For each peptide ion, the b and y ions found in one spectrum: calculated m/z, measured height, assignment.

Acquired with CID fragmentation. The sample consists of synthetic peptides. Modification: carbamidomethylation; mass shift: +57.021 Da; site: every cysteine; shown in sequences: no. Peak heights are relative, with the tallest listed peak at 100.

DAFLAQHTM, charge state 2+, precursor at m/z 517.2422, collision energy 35
918.450 [1] y8
884.426 [27] b8
847.413 [21] y7
783.378 [22] b7
700.345 [68] y6
646.320 [16] b6
587.261 [100] y5
459.729 [9] y8^2
447.224 [54] b4
442.717 [22] b8^2
424.210 [80] y7^2
392.193 [5] b7^2
388.165 [34] y3
334.140 [65] b3
294.134 [5] y5^2
251.106 [14] y2
187.071 [8] b2
150.058 [3] y1

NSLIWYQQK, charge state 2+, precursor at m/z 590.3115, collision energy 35
1065.573 [1] y8
1033.510 [5] b8
978.541 [15] y7
905.452 [3] b7
865.457 [58] y6
777.393 [8] b6
752.373 [100] y5
614.330 [14] b5
566.293 [25] y4
533.290 [4] y8^2
489.774 [4] y7^2
433.232 [1] y6^2
428.250 [41] b4
403.230 [8] y3
376.690 [1] y5^2
315.166 [48] b3
275.171 [2] y2
202.082 [5] b2

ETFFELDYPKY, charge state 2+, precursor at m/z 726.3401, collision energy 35
1322.630 [1] y10
1270.599 [5] b10
1221.583 [16] y9
1142.504 [4] b9
1074.514 [24] y8
1045.451 [38] b8
927.446 [42] y7
882.388 [23] b7
798.403 [54] y6
767.361 [8] b6
685.319 [51] y5
661.819 [2] y10^2
654.277 [9] b5
611.295 [18] y9^2
570.292 [63] y4
537.761 [7] y8^2
525.234 [3] b4
464.227 [1] y7^2
407.229 [100] y3
378.166 [3] b3
343.163 [2] y5^2
310.176 [14] y2
231.098 [2] b2

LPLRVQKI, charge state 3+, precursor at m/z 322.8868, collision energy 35
756.509 [1] y6
707.456 [1] b6
643.425 [1] y5
579.398 [1] b5
487.324 [1] y4
480.329 [1] b4
427.285 [100] y7^2
388.255 [1] y3
378.758 [55] y6^2
354.232 [1] b6^2
322.216 [1] y5^2
290.202 [1] b5^2
260.197 [1] y2
244.166 [1] y4^2
240.668 [1] b4^2
211.144 [5] b2
132.102 [1] y1

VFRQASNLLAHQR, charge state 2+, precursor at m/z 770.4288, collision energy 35
1365.739 [56] b12
1293.714 [1] y11
1237.680 [57] b11
1137.612 [100] y10
1100.621 [98] b10
1029.584 [77] b9
1009.554 [77] y9
938.517 [56] y8
916.500 [23] b8
851.485 [26] y7
803.416 [10] b7
720.895 [40] y12^2
689.373 [25] b6
683.373 [76] b12^2
647.360 [30] y11^2
624.358 [69] y5
619.344 [31] b11^2
602.341 [31] b5
569.310 [9] y10^2
531.304 [22] b4
515.296 [17] b9^2
511.274 [49] y4
505.281 [3] y9^2
440.236 [34] y3
426.246 [3] y7^2
403.245 [59] b3
402.212 [3] b7^2
369.224 [12] y6^2
345.190 [16] b6^2
303.178 [30] y2
247.144 [8] b2

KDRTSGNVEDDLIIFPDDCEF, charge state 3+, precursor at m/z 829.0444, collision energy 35
1726.752 [1] y14
1703.860 [1] b15
1627.683 [1] y13
1556.792 [1] b14
1498.641 [1] y12
1443.707 [1] b13
1383.614 [1] y11
1330.623 [1] b12
1268.587 [1] y10
1217.539 [1] b11
1179.016 [1] y20^2
1160.524 [21] b20^2
1155.503 [2] y9
1121.502 [1] y19^2
1102.512 [1] b10
1096.002 [7] b19^2
1042.419 [8] y8
1015.987 [4] b18^2
987.485 [1] b9
958.473 [1] b17^2
929.335 [37] y7
900.960 [1] b16^2
858.443 [1] b8
852.434 [47] b15^2
782.266 [21] y6
778.899 [100] b14^2
759.374 [1] b7
722.357 [23] b13^2
685.213 [1] y5
665.815 [7] b12^2
645.331 [1] b6
609.273 [1] b11^2
588.310 [1] b5
570.186 [1] y4
551.760 [1] b10^2
501.278 [1] b4
494.246 [1] b9^2
455.159 [1] y3
429.725 [1] b8^2
400.230 [1] b3
380.191 [1] b7^2
295.129 [1] y2
244.129 [1] b2

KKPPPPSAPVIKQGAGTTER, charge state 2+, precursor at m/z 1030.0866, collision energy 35
1885.054 [1] b19
1802.976 [1] y18
1705.923 [3] y17
1608.870 [4] y16
1553.916 [1] b16
1511.818 [1] y15
1496.895 [1] b15
1414.765 [1] y14
1327.733 [1] y13
1256.696 [4] y12
1240.778 [1] b12
1112.683 [1] b11
1060.575 [1] y10
999.599 [3] b10
966.039 [10] y19^2
947.490 [1] y9
943.031 [1] b19^2
901.992 [100] y18^2
853.465 [15] y17^2
819.396 [1] y8
804.939 [28] y16^2
803.477 [1] b8
732.440 [1] b7
707.886 [1] y14^2
691.337 [1] y7
664.370 [1] y13^2
645.408 [1] b6
620.892 [1] b12^2
580.325 [1] y11^2
563.278 [1] y5
506.257 [1] y4
500.303 [1] b10^2
451.303 [1] b4
354.250 [1] b3

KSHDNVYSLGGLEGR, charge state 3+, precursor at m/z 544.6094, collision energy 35
1271.638 [1] b12
1164.601 [1] y11
1158.554 [1] b11
1101.532 [1] b10
1050.558 [1] y10
1044.511 [2] b9
951.489 [3] y9
931.427 [6] b8
844.395 [7] b7
788.426 [17] y8
752.363 [19] y14^2
729.355 [3] b14^2
708.847 [2] y13^2
701.394 [21] y7
700.844 [9] b13^2
681.331 [8] b6
640.318 [2] y12^2
636.323 [12] b12^2
588.310 [100] y6
582.804 [2] y11^2
582.263 [2] b5
579.781 [12] b11^2
551.270 [24] b10^2
531.289 [39] y5
525.783 [12] y10^2
522.759 [58] b9^2
476.248 [8] y9^2
474.267 [9] y4
468.220 [3] b4
466.217 [19] b8^2
422.701 [24] b7^2
394.717 [5] y8^2
361.183 [15] y3
353.193 [1] b3
351.201 [7] y7^2
341.169 [5] b6^2
294.659 [2] y6^2
291.635 [1] b5^2
266.148 [1] y5^2
237.637 [1] y4^2
232.140 [5] y2
216.134 [1] b2
181.095 [1] y3^2
177.100 [1] b3^2
175.119 [2] y1

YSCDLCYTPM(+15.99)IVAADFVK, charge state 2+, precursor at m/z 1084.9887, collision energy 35
1923.796 [2] b16
1776.728 [5] b15
1758.844 [1] y15
1661.701 [3] b14
1643.817 [6] y14
1590.664 [6] b13
1530.733 [32] y13
1519.627 [7] b12
1420.558 [9] b11
1370.702 [40] y12
1307.474 [4] b10
1207.639 [61] y11
1160.439 [3] b9
1106.591 [100] y10
1063.386 [91] b8
1009.539 [44] y9
1003.457 [10] y17^2
962.338 [31] b7
959.941 [18] y16^2
862.503 [12] y8
822.412 [12] y14^2
799.275 [21] b6
749.419 [26] y7
685.855 [7] y12^2
650.351 [27] y6
639.244 [12] b5
604.323 [3] y11^2
579.314 [9] y5
526.160 [5] b4
508.277 [9] y4
505.273 [1] y9^2
411.133 [2] b3
393.250 [6] y3

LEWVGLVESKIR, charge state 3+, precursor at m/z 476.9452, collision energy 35
1141.625 [1] b10
1013.530 [1] b9
1000.615 [1] y9
926.498 [1] b8
901.547 [1] y8
844.525 [1] y7
797.456 [1] b7
731.441 [1] y6
698.387 [1] b6
658.372 [11] y11^2
632.373 [1] y5
627.858 [1] b11^2
593.851 [100] y10^2
585.303 [1] b5
571.316 [1] b10^2
528.282 [2] b4
503.330 [1] y4
500.811 [7] y9^2
451.277 [11] y8^2
429.213 [2] b3
422.766 [1] y7^2
416.298 [1] y3
366.224 [1] y6^2
316.690 [1] y5^2
288.203 [1] y2
252.169 [1] y4^2
243.134 [11] b2
175.119 [1] y1